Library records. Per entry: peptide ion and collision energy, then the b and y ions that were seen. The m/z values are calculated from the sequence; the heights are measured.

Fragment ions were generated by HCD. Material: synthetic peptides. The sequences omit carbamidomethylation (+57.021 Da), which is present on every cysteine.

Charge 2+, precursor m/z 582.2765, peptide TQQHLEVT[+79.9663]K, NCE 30
147.113 310 y1+
230.114 999 b2+
358.172 210 b3+
495.231 260 b4+
608.315 280 b5+
669.322 90 y5+
737.358 500 b6+
806.381 160 y6+
934.439 90 y7+

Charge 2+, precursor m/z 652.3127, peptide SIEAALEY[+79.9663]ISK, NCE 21
147.113 150 y1+
201.123 819 b2+
234.145 190 y2+
330.166 559 b3+
347.229 100 y3+
401.203 440 b4+
416.696 60 y6++
452.215 40 y7++
472.240 470 b5+
487.733 10 y8++
552.255 839 y9++
585.324 220 b6+
590.259 330 y4+
608.797 50 y10++
714.367 120 b7+
719.301 699 y5+
832.385 999 y6+
903.422 789 y7+
957.396 80 b8+
974.459 869 y8+
1070.481 120 b9+
1103.502 899 y9+
1157.513 120 b10+

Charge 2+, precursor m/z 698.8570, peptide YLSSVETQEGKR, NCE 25
175.119 120 y1+
277.155 460 b2+
360.235 110 y3+
364.187 90 b3+
473.751 30 y8++
489.278 80 y4+
517.267 140 y9++
550.287 30 b5+
560.783 999 y10++
617.337 300 y5+
679.330 40 b6+
718.384 230 y6+
847.427 589 y7+
946.495 180 y8+
1033.527 210 y9+
1120.559 919 y10+

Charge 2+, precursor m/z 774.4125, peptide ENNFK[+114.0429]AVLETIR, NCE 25
175.119 180 y1+
244.093 50 b2+
358.136 140 b3+
389.251 220 y3+
505.204 110 b4+
518.293 330 y4+
595.848 170 y9++
631.377 599 y5+
652.870 250 y10++
709.891 70 y11++
730.446 360 y6+
747.342 160 b5+
801.483 999 y7+
917.448 120 b7+
1030.532 90 b8+
1043.621 480 y8+
1159.574 60 b9+
1190.689 240 y9+